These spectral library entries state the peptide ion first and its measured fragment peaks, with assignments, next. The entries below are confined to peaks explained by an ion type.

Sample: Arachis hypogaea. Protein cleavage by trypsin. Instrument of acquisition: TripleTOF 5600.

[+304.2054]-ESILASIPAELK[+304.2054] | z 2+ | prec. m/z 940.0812
m/z = 305.210 RelativeIntensity = 17 ann = tag ion
m/z = 434.258 RelativeIntensity = 100 ann = b1
m/z = 451.314 RelativeIntensity = 55 ann = y1
m/z = 503.285 RelativeIntensity = 30 ann = b2-18
m/z = 521.282 RelativeIntensity = 47 ann = b2
m/z = 564.410 RelativeIntensity = 28 ann = y2
m/z = 616.365 RelativeIntensity = 21 ann = b3-18
m/z = 634.359 RelativeIntensity = 40 ann = b3
m/z = 693.441 RelativeIntensity = 20 ann = y3
m/z = 747.448 RelativeIntensity = 46 ann = b4
m/z = 818.500 RelativeIntensity = 36 ann = b5
m/z = 861.546 RelativeIntensity = 51 ann = y5
m/z = 887.517 RelativeIntensity = 38 ann = b6-18
m/z = 905.511 RelativeIntensity = 52 ann = b6
m/z = 990.607 RelativeIntensity = 18 ann = a7
m/z = 1000.581 RelativeIntensity = 76 ann = b7-18
m/z = 1018.594 RelativeIntensity = 47 ann = b7
m/z = 1061.636 RelativeIntensity = 26 ann = y7
m/z = 1132.691 RelativeIntensity = 16 ann = y8
m/z = 1245.738 RelativeIntensity = 27 ann = y9
Chance of being right: 0.99

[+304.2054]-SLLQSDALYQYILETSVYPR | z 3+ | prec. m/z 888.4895
m/z = 136.077 RelativeIntensity = 74 ann = immonium Y
m/z = 175.121 RelativeIntensity = 14 ann = y1
m/z = 243.133 RelativeIntensity = 5 ann = int(LE)
m/z = 249.161 RelativeIntensity = 11 ann = int(LY-28)
m/z = 255.148 RelativeIntensity = 21 ann = y2-17
m/z = 264.136 RelativeIntensity = 5 ann = int(YQ-28)
m/z = 272.173 RelativeIntensity = 28 ann = y2
m/z = 274.105 RelativeIntensity = 5 ann = int(SDA)
m/z = 277.156 RelativeIntensity = 7 ann = int(LY)
m/z = 292.130 RelativeIntensity = 23 ann = int(YQ)
m/z = 305.214 RelativeIntensity = 4 ann = tag ion
m/z = 392.243 RelativeIntensity = 21 ann = b1
m/z = 405.214 RelativeIntensity = 7 ann = int(LYQ)
m/z = 418.209 RelativeIntensity = 11 ann = y3-17
m/z = 435.236 RelativeIntensity = 23 ann = y3
m/z = 477.328 RelativeIntensity = 6 ann = a2
m/z = 487.312 RelativeIntensity = 8 ann = b2-18
m/z = 505.326 RelativeIntensity = 39 ann = b2
m/z = 534.304 RelativeIntensity = 11 ann = y4
m/z = 590.411 RelativeIntensity = 6 ann = a3
m/z = 618.411 RelativeIntensity = 38 ann = b3
m/z = 621.331 RelativeIntensity = 12 ann = y5
m/z = 722.385 RelativeIntensity = 36 ann = y6
m/z = 746.468 RelativeIntensity = 25 ann = b4
m/z = 833.408 RelativeIntensity = 5 ann = y7-18
m/z = 851.425 RelativeIntensity = 40 ann = y7
m/z = 930.513 RelativeIntensity = 5 ann = b6-18
m/z = 948.536 RelativeIntensity = 5 ann = b6
m/z = 964.510 RelativeIntensity = 61 ann = y8
m/z = 1001.558 RelativeIntensity = 5 ann = b7-18
m/z = 1019.564 RelativeIntensity = 100 ann = b7
m/z = 1077.592 RelativeIntensity = 29 ann = y9
m/z = 1132.649 RelativeIntensity = 49 ann = b8
m/z = 1240.648 RelativeIntensity = 23 ann = y10
m/z = 1295.718 RelativeIntensity = 7 ann = b9
m/z = 1368.716 RelativeIntensity = 8 ann = y11
m/z = 1423.775 RelativeIntensity = 7 ann = b10
Chance of being right: 0.99

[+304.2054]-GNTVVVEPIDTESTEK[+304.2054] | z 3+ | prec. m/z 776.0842
m/z = 305.210 RelativeIntensity = 31 ann = tag ion
m/z = 326.168 RelativeIntensity = 66 ann = int(VEP)
m/z = 362.231 RelativeIntensity = 26 ann = b1
m/z = 451.315 RelativeIntensity = 100 ann = y1
m/z = 476.273 RelativeIntensity = 57 ann = b2
m/z = 549.333 RelativeIntensity = 25 ann = a3
m/z = 559.312 RelativeIntensity = 55 ann = b3-18
m/z = 577.332 RelativeIntensity = 43 ann = b3
m/z = 580.357 RelativeIntensity = 43 ann = y2
m/z = 648.396 RelativeIntensity = 33 ann = a4
m/z = 658.386 RelativeIntensity = 18 ann = b4-18
m/z = 676.404 RelativeIntensity = 18 ann = b4
m/z = 681.397 RelativeIntensity = 39 ann = y3
m/z = 758.424 RelativeIntensity = 18 ann = b5-17
m/z = 768.445 RelativeIntensity = 55 ann = y4
m/z = 874.531 RelativeIntensity = 21 ann = b6
m/z = 879.460 RelativeIntensity = 18 ann = y5-18
m/z = 897.460 RelativeIntensity = 20 ann = y5
m/z = 998.520 RelativeIntensity = 33 ann = y6
m/z = 1003.566 RelativeIntensity = 96 ann = b7
m/z = 1095.543 RelativeIntensity = 27 ann = y7-18
m/z = 1113.578 RelativeIntensity = 45 ann = y7
m/z = 1323.719 RelativeIntensity = 20 ann = y9
Chance of being right: 0.99